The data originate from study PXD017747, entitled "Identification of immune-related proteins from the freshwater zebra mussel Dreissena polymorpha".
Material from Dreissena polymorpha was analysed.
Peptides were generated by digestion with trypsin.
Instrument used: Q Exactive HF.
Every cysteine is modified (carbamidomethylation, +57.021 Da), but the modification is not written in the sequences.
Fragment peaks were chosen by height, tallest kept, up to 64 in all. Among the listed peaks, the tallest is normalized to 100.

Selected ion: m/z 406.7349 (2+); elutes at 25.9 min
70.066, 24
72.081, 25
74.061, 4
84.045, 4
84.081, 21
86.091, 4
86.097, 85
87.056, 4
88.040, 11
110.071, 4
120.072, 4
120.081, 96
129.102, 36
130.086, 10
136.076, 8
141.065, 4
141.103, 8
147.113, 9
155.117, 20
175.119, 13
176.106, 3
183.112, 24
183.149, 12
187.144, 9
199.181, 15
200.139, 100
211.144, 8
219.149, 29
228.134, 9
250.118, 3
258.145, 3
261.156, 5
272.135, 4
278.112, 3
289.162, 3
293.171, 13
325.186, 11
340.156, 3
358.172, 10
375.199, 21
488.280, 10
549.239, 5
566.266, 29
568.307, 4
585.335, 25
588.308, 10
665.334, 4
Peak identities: a2 at 200.139, Imm-L/I at 86.097, y1-18 at 129.102, y5 at 585.335, Imm-P at 70.066, Imm-K-17 at 84.081, y3 at 375.199, y5^2 at 293.171, internal-LP-28 at 183.149, b3 at 325.186, y1-17 at 130.086, y3-17 at 358.172, y4 at 488.280, b2 at 228.134, y1 at 147.113, internal-LP at 211.144, y2 at 261.156, a1 at 87.056, y5-17 at 568.307
Best match: NLPINNK (prob. 95%)
Mods: none
Molecular formula: C35H61N11O11
Theoretical neutral mass: 811.4552 Da
Matched intensity: 54%
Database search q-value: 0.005
Protein match: glutathione transferase (DPMN_000426, A0A9D4MI44)
Neutral mass: 811.455 Da